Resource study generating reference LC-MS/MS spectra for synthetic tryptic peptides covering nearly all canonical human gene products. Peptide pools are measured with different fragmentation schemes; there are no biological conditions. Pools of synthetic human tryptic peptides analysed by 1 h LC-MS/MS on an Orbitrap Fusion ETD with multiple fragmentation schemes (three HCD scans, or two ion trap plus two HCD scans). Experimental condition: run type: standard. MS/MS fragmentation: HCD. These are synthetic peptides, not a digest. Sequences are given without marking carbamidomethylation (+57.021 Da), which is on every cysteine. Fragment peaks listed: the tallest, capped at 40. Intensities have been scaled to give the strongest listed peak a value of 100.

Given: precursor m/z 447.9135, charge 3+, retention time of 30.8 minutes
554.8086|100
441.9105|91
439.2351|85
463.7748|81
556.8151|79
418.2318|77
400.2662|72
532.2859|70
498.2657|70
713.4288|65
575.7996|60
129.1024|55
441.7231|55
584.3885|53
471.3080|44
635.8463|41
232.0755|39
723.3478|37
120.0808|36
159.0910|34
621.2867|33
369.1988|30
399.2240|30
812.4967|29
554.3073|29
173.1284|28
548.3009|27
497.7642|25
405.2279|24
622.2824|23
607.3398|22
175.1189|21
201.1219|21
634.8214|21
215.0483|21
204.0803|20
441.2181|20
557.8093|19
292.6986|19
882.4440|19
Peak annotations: 159.0910 -> W immonium | 175.1189 -> y1 | 292.6986 -> y5 2+ | 400.2662 -> y3 | 405.2279 -> y10 3+ | 441.9105 -> prec-H2O 3+ | 463.7748 -> y8 2+ | 471.3080 -> y4 | 548.3009 -> y9-NH3 2+ | 556.8151 -> y9 2+ | 575.7996 -> b11-NH3 2+ | 584.3885 -> y5 | 607.3398 -> y10 2+ | 635.8463 -> y11 2+ | 713.4288 -> y6 | 812.4967 -> y7
Possible sequences:
1. AGTWNVELAPKR (very high, 99%)
Molecular formula: C60H96N18O17
Calculated mass: 1340.7201 Da
Stretches of unproven order: P10-K11